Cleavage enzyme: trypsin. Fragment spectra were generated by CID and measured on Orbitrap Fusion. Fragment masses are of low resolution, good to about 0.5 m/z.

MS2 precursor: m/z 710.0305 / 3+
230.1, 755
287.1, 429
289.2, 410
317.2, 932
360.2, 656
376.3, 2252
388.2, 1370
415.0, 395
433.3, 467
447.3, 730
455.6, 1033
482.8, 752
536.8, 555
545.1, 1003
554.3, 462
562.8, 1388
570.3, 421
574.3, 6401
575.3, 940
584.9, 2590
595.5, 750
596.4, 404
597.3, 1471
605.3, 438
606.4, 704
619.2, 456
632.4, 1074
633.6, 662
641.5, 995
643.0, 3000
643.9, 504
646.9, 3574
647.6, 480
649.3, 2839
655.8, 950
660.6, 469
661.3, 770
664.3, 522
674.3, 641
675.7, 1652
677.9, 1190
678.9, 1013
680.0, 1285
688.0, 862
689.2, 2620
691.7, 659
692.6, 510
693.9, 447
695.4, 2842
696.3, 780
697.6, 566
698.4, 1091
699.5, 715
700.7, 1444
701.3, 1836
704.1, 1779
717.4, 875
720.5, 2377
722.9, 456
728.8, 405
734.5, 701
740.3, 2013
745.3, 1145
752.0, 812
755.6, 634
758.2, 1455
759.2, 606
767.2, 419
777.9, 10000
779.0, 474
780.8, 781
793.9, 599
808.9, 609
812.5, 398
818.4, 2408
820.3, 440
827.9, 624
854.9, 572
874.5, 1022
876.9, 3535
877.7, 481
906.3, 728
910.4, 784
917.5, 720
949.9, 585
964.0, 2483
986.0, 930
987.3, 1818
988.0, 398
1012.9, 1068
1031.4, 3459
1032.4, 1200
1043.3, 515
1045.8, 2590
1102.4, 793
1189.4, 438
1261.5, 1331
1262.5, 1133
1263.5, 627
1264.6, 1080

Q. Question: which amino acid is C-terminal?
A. Lysine (K)

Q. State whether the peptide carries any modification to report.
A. Yes. Modification entry: a TMT 6/10/11-plex tag on the N-terminus, carbamidomethylation on C8 and a TMT 6/10/11-plex tag on K15.

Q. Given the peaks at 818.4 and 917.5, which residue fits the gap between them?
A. Between the peaks lies a gap of 99.1, matching valine (V), for which the residue mass is 99.1.

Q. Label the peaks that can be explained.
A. 376.3 [y1]; 482.8 [b7^2]; 562.8 [b8^2]; 574.3 [y3]; 575.3 [y3 isotope]; 597.3 [b9-H2O^2]; 606.4 [b9^2]; 646.9 [b10-H2O^2]; 649.3 [b4]; 655.8 [b10^2]; 691.7 [y10^2]; 704.1 [p-H2O^3]; 720.5 [b11^2]; 740.3 [y11^2]; 777.9 [b12^2]; 808.9 [y12^2]; 818.4 [y5]; 876.9 [b14^2]; 917.5 [y6]

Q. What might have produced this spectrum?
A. (tmt)-ANPHPFAC(cam)SVEDPTK(tmt)
Conf.: 0.90
Next best: -

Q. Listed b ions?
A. b4, b7, b8, b9, b10, b11, b12 and b14.

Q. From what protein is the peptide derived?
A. Sorting nexin-33 (SNX33, Q8WV41), residues 225 to 239.

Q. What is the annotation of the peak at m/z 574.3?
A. For m/z 574.3, the assignment is y3: the last 3 residues (PTK), charge 1+.